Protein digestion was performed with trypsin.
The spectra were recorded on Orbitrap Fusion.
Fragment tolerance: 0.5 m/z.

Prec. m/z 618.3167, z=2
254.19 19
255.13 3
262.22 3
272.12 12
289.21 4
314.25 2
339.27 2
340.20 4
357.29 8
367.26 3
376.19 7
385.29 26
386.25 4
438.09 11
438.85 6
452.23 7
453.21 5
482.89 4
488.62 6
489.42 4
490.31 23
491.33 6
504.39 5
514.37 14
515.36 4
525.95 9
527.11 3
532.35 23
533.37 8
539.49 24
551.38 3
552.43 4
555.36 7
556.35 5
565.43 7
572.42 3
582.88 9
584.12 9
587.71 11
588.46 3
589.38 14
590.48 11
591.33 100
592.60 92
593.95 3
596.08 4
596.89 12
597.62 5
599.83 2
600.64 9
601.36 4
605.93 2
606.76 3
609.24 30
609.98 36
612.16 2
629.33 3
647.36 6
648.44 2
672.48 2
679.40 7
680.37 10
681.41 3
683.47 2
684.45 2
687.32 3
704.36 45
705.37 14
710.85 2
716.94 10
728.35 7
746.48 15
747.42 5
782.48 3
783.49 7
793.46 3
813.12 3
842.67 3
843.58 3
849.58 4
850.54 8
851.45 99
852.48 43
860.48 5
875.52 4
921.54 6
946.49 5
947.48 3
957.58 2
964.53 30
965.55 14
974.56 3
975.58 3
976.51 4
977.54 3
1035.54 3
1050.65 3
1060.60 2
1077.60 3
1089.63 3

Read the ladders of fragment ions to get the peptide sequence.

The precursor has m/z 618.3167 and charge 2+, which gives a neutral mass of 1234.619 Da.

The y series is read from the C-terminus and starts from water plus a proton (19.018):
y2 262.22: +243.20 = a gap, perhaps D + K/Q, or E + N, or G + W, or R + S
y3 376.19: +113.97 = N
y4 490.31: +114.12 = N
y5 589.38: +99.07 = V
y6 704.36: +114.98 = D
y7 851.45: +147.09 = F
y8 964.53: +113.08 = L/I
y9 1077.60: +113.07 = L/I
Subtract the last y ion from the whole peptide (MH+): 158.03 = a gap, perhaps A + S, or G + T

b ions: N-terminus first, starting mass one proton (1.007):
b ion 272.12: +271.11 = a gap, perhaps D + R
b ion 385.29: +113.17 = L/I
b ion 532.35: +147.06 = F
b ion 647.36: +115.01 = D
b ion 746.48: +99.12 = V
b ion 860.48: +114.00 = N
b ion 974.56: +114.08 = N
b ion 1089.63: +115.07 = D
What is left from the last b ion to MH+ less water: 127.99 = K/Q

Combined: <gap 158.03>LLFDVNND(K/Q). These steps give only the mass of each gap. L is written for L/I.

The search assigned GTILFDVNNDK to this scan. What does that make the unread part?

GT weighs 158.069, for the gap of 158.03.
Whole peptide: calculated 1234.619 Da, measured 1234.619.

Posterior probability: 0.99
What each peak is: 262.22 = y2 +DK, 376.19 = y3 +N, 490.31 = y4 +N, 589.38 = y5 +V, 704.36 = y6 +D, 851.45 = y7 +F, 964.53 = y8 +L, 1077.60 = y9 +I, 539.49 = y9(2+), 272.12 = b3 +GTI, 385.29 = b4 +L, 532.35 = b5 +F, 647.36 = b6 +D, 746.48 = b7 +V, 860.48 = b8 +N, 974.56 = b9 +N, 1089.63 = b10 +D, 687.32 = y6-NH3, 1060.60 = y9-NH3, 254.19 = b3-H2O, 367.26 = b4-H2O, 514.37 = b5-H2O, 629.33 = b6-H2O, 957.58 = b9-NH3, 357.29 = a4, 504.39 = a5, 609.24 = parent-H2O(2+), 386.25 = b4 13C, 491.33 = y4 13C, 515.36 = b5-H2O 13C, 533.37 = b5 13C, 648.44 = b6 13C, 705.37 = y6 13C, 747.42 = b7 13C, 852.48 = y7 13C, 965.55 = y8 13C